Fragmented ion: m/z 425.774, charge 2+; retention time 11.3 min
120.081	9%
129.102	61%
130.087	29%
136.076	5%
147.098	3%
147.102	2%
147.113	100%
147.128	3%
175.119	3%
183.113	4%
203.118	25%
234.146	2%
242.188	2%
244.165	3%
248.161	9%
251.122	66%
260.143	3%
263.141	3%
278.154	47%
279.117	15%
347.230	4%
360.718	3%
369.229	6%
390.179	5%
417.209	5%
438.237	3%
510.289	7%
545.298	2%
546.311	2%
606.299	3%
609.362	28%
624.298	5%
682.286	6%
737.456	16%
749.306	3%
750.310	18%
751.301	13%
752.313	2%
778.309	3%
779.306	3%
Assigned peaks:
129.102: y1-H2O
130.087: y1-NH3
136.076: immonium Y
147.113: y1
242.188: b2
248.161: y2
347.230: y3
360.718: y6-NH3^2
369.229: y6^2
510.289: y4
609.362: y5
737.456: y6
Proposed sequence: IKVYVTK, 99%
Mods: none; Source protein: Protein translation factor SUI1 homolog (MMP1406, Q6LXE5); Residues: 27-33; Taxon: Methanococcus maripaludis

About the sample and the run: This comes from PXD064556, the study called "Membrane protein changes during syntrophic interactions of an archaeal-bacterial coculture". The study covers Nitratidesulfovibrio vulgaris str. Hildenborough and Methanococcus maripaludis S2. Sample details: treatment: monoculture; material: whole cells; medium: CCMA medium, anaerobic, 37 °C; time: stationary phase. The protein sample was treated with trypsin for digestion. The measurements used Orbitrap Exploris 480 as the mass spectrometer and HCD for fragmentation.